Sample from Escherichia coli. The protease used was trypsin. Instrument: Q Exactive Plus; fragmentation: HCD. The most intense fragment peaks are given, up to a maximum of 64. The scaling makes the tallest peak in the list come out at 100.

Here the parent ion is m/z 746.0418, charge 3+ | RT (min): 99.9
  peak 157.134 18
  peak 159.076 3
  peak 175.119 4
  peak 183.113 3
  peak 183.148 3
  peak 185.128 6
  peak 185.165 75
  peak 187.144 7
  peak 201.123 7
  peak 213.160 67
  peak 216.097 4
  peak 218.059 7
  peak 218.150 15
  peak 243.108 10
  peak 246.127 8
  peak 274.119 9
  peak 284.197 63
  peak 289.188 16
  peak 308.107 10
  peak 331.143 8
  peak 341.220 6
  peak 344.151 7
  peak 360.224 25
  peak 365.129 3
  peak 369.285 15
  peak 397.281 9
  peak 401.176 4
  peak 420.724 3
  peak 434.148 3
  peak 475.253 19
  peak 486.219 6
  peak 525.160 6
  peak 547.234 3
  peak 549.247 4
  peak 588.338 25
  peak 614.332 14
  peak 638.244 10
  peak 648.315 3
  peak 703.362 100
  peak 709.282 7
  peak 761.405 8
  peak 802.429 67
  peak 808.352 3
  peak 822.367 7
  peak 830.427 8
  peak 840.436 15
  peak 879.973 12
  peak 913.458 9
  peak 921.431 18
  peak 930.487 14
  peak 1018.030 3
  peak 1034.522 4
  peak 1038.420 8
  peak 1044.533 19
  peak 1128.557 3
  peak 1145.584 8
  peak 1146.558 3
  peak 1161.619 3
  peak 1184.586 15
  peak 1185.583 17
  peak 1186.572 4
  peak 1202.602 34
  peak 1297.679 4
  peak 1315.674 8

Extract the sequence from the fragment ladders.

For precursor m/z 746.0418 and charge 3+: neutral mass 2235.104 Da.

y ions, from the C-terminus, starting at water plus a proton (19.018):
y2 218.150: +199.132 = a gap that may be A + K (this step gives no order)
y3 289.188: +71.038 = A
y4 360.224: +71.036 = A
y5 475.253: +115.029 = D
y6 588.338: +113.085 = L/I
y7 703.362: +115.024 = D
y8 802.429: +99.067 = V
y9 930.487: +128.058 = Q
y10 1044.533: +114.046 = N
y11 1145.584: +101.051 = T
y12 1202.602: +57.018 = G
y13 1315.674: +113.072 = L/I
Taking the last y ion from MH+ leaves 920.44 = a gap, left open

From the N-terminus, the b series, with one proton (1.007) as its origin:
b2 213.160: +212.153 = a gap that may be L/I + V (this step gives no order)
b3 284.197: +71.037 = A
b4 397.281: +113.084 = L/I
b6 614.332: +217.051 = a gap that may be C(+57.02) + G (this step gives no order)
b7 761.405: +147.073 = F
b8 921.431: +160.026 = C(+57.02)
b9 1034.522: +113.091 = L/I

Putting the steps together: [212.153]AL[217.051]FC[+57.0215]LGTNQVDLDAA[199.132]. This is not a full sequence. Each L may be isoleucine.

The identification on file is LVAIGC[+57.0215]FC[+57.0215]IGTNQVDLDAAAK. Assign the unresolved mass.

LV accounts for the 212.153 gap (calc. 212.152).
GC[+57.0215] accounts for the 217.051 gap (calc. 217.052).
AK accounts for the 199.132 gap (calc. 199.132).
Whole peptide: calculated 2235.103 Da, measured 2235.104.

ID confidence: 99%
Fragment assignments: 703.362 = y7, 185.165 = a2, 213.160 = b2, 802.429 = y8, 284.197 = b3, 1202.602 = y12, 360.224 = y4, 588.338 = y6, 475.253 = y5, 1044.533 = y10, 921.431 = b8, 157.134 = int(AI-CO), 1185.583 = y12-NH3, 289.188 = y3, 369.285 = a4, 1184.586 = y12-H2O, 218.150 = y2, 614.332 = b6, 930.487 = y9, 243.108 = int(NQ), 308.107 = int(C[+57.0215]F), 397.281 = b4, 913.458 = y9-NH3, 331.143 = int(IGC[+57.0215]), 1145.584 = y11, 1315.674 = y13, 761.405 = b7, 218.059 = int(GC[+57.0215]), 201.123 = y2-NH3, 341.220 = int(VAIG), 185.128 = int(AI), 525.160 = int(GC[+57.0215]FC[+57.0215]), 401.176 = int(GTNQ), 1034.522 = b9, 1297.679 = y13-H2O, 216.097 = int(TN), 159.076 = int(GT), 1128.557 = y11-NH3, 365.129 = int(GC[+57.0215]F)